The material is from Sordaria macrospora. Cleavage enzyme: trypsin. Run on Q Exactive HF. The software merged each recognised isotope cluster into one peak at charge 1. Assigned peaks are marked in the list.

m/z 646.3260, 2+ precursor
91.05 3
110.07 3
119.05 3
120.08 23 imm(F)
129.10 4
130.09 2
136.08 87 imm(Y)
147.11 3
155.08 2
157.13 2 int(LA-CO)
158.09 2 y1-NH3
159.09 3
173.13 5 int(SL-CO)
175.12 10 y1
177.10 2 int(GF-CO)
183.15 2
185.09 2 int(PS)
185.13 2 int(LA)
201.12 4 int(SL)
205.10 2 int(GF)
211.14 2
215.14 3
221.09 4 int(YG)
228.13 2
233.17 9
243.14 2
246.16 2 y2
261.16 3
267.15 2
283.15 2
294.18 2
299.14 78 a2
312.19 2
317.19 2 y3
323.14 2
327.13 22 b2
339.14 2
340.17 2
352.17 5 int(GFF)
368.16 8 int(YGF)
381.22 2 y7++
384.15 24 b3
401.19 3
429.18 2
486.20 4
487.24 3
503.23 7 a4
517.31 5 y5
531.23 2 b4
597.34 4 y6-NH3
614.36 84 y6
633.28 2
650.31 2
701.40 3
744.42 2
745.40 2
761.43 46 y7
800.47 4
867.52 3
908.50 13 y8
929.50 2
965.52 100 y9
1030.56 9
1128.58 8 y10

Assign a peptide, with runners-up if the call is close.
YYGFFPSLAAR - 99%

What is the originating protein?
Serine aminopeptidase S33 domain-containing protein (SMACR_06635, A0A8S8ZP31), residues 44 to 54.

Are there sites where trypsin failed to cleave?
None present.

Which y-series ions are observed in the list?
y1, y2, y3, y5, y6, y7, y8, y9 and y10.

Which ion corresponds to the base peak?
m/z 965.52 represents y9, namely the last 9 residues (GFFPSLAAR), charge 1+.